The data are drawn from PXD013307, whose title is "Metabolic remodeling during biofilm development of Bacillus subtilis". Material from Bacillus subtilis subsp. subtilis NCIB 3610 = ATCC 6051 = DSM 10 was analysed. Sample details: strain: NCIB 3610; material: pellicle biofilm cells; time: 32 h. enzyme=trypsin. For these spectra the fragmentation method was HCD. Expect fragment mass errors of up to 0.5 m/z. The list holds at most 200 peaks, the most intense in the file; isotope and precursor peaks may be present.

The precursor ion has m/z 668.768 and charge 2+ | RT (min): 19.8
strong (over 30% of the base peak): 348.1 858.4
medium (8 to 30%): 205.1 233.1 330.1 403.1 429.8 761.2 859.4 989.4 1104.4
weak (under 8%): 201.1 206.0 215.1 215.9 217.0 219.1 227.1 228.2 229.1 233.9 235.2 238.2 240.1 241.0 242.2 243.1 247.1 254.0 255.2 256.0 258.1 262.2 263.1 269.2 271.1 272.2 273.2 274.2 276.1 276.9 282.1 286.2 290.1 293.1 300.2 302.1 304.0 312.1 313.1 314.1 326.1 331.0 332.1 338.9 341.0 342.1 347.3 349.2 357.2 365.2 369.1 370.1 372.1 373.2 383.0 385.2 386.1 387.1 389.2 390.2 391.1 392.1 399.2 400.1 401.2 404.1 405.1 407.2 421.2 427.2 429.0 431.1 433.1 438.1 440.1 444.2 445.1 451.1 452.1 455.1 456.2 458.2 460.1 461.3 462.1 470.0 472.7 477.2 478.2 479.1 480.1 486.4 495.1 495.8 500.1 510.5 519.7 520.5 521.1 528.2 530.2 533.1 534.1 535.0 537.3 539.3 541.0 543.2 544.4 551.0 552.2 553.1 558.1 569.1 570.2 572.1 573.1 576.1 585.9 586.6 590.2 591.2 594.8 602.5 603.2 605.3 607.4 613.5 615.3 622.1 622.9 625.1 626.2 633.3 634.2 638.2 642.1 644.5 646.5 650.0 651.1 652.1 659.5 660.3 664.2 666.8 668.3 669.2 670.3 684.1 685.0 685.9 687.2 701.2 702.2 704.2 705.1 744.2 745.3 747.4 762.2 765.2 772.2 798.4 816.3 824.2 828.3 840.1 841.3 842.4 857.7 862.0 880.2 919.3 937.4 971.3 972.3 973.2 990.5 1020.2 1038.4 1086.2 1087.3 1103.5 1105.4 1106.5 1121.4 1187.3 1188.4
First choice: MTDMPGNGENDR (confident)
Modifications: none
Molecular formula: C50H81N17O22S2
Theoretical neutral mass: 1335.5183 Da
Source protein: Uncharacterized protein YddJ (yddJ, P96647)
Measured neutral mass: 1335.521 Da
Annotated peaks: [(404.1, "y3"), (590.2, "y5"), (704.2, "y6"), (761.2, "y7"), (858.4, "y8"), (429.8, "y8^2"), (989.4, "y9"), (1104.4, "y10"), (233.1, "b2"), (348.1, "b3"), (841.3, "y8-17"), (215.1, "b2-18"), (330.1, "b3-18"), (205.1, "a2"), (451.1, "a4"), (405.1, "y3 13C"), (591.2, "y5 13C"), (705.1, "y6 13C"), (762.2, "y7 13C"), (842.4, "y8-17 13C"), (859.4, "y8 13C"), (990.5, "y9 13C"), (1105.4, "y10 13C")]